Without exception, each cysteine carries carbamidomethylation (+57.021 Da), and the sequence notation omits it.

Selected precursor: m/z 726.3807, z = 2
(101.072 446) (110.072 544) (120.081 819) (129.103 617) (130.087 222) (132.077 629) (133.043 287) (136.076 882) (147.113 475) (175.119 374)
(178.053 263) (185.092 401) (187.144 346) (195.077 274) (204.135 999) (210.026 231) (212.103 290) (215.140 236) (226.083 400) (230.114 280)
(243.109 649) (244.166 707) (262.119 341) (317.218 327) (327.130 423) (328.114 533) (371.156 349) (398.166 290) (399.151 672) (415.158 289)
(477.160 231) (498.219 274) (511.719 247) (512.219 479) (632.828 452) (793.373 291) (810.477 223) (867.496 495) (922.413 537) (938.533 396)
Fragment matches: 147.113 [y1] | 244.166 [y2] | 810.477 [y8] | 867.496 [y9] | 938.533 [y10] | 243.109 [b2] | 415.158 [b4] | 129.103 [y1-H2O] | 130.087 [y1-NH3] | 226.083 [b2-NH3] | 212.103 [int GPG] | 327.130 [int GPGD] | 101.072 [imm. Q]
Best candidate: NQGDVAGPGDLALPK
Chance of being right: 99%
Mods: none
Precursor mass error: +3.6 ppm
Explained intensity: 33%
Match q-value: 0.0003
Residues whose order the peaks leave open: N1-Q2, G3-D4, P8-L13

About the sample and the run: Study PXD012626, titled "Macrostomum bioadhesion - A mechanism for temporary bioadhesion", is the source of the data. The sample was obtained from Macrostomum lignano. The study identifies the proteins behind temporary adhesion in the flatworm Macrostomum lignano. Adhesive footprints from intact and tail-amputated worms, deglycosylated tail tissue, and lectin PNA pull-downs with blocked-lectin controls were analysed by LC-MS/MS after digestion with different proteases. Sample details: strain: DV1; material: tail tissue; extract: deglycosylated. Proteolytic enzyme: trypsin. Instrument and fragmentation method: Q Exactive, HCD.